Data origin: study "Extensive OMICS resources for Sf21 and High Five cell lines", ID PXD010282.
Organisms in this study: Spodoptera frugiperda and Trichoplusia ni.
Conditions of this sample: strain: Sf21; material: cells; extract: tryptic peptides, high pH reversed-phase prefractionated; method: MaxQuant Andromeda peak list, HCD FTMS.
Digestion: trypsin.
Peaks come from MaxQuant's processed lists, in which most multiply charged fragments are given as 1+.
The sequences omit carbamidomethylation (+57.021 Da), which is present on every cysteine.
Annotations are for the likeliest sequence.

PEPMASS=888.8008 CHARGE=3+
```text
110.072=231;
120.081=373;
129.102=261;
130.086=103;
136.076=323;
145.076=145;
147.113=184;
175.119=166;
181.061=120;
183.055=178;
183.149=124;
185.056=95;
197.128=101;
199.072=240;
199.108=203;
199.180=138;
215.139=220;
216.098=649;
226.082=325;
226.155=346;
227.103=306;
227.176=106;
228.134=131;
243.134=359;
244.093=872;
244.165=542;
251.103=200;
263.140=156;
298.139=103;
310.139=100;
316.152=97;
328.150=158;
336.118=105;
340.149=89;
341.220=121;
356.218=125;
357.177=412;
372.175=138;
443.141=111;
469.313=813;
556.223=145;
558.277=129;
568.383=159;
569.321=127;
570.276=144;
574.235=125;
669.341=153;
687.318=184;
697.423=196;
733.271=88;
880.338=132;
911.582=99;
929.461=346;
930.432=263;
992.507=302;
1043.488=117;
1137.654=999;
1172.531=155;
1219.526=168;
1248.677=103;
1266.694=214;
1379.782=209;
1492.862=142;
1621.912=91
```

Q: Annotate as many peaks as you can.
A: y1 +K (147.113), y2 +P (244.165), y4 +PK (469.313), y5 +V (568.383), y6 +E (697.423), y10 (1137.654), y11 +E (1266.694), y12 +I (1379.782), y13 +I (1492.862), y14 +E (1621.912), b2 +NE (244.093), b3 +L (357.177), b9 (1043.488), b10 +E (1172.531), y1-H2O (129.102), y1-NH3 (130.086), y2-H2O (226.155), y11-H2O (1248.677), b2-H2O (226.082), b3-NH3 (340.149), a2 (216.098), int VP (197.128), int EP-CO (199.108), int LI-CO (199.180), int TI (215.139), int EP (227.103), int LI (227.176), int EL (243.134), int SDL-H2O (298.139), int PET-H2O (310.139), int SDL (316.152), int PET (328.150), int LIE (356.218), int ELE (372.175), int PETIE (570.276), int PETIEV (669.341)

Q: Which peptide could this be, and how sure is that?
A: NELEESDLIEIIEPETIEVPKPK
Match confidence: very strong
Other contenders: none found

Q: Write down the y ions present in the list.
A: y1, y2, y4, y5, y6, y10, y11, y12, y13 and y14.